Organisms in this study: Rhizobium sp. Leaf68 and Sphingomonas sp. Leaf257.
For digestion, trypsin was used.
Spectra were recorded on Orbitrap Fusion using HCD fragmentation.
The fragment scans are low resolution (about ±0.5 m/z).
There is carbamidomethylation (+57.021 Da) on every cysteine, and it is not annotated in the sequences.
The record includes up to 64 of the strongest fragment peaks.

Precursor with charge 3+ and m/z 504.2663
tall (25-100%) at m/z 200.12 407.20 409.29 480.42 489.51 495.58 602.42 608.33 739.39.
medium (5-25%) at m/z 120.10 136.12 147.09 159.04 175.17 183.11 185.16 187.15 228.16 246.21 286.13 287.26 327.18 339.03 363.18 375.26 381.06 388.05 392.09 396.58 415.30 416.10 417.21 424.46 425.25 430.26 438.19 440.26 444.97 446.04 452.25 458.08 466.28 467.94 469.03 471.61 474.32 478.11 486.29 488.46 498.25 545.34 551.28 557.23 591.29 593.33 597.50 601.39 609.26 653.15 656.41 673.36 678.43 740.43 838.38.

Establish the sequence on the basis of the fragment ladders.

With m/z 504.2663 and charge 3+, the precursor has a neutral mass of 1509.777 Da.

y series from the C-terminal end, starting value H2O + H+ (19.018):
y1 175.17: +156.15 = R
y2 246.21: +71.04 = A
y3 409.29: +163.08 = Y
y4 480.42: +71.13 = A
y5 551.28: +70.86 = A
y6 608.33: +57.05 = G
y7 739.39: +131.06 = M
y8 838.38: +98.99 = V
How far from the last y ion to MH+? 672.40 = unidentified residues

Starting from a proton (1.007), the b series reads from the N-terminus:
b(n) 327.18: +326.17 = perhaps Y + Y
b(n) 602.42: +275.24 = possibly C(+57.02) + D, or F + K/Q, or K/Q + M(+15.99) (order not shown)
b(n) 673.36: +70.94 = A

Sequence with mass gaps: [326.17][275.24]AVMGAAYAR.

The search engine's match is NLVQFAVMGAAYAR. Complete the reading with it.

NLV weighs 326.195, for the gap of 326.17.
QF weighs 275.127, for the gap of 275.24.
Peptide mass: 1509.776 Da (calculated).

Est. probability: 99%
Peak identities: 608.33 = y6 | 480.42 = y4 | 739.39 = y7 | 409.29 = y3 | 200.12 = a2 | 602.42 = b5 | 551.28 = y5 | 175.17 = y1 | 120.10 = F immonium | 228.16 = b2 or y2-H2O | 609.26 = y6 iso1 | 673.36 = b6 | 656.41 = b6-NH3 | 327.18 = b3 | 246.21 = y2 | 136.12 = Y immonium | 740.43 = y7 iso1 | 838.38 = y8 | 452.25 = b8 2+ | 591.29 = y6-NH3 | 498.25 = p-H2O 3+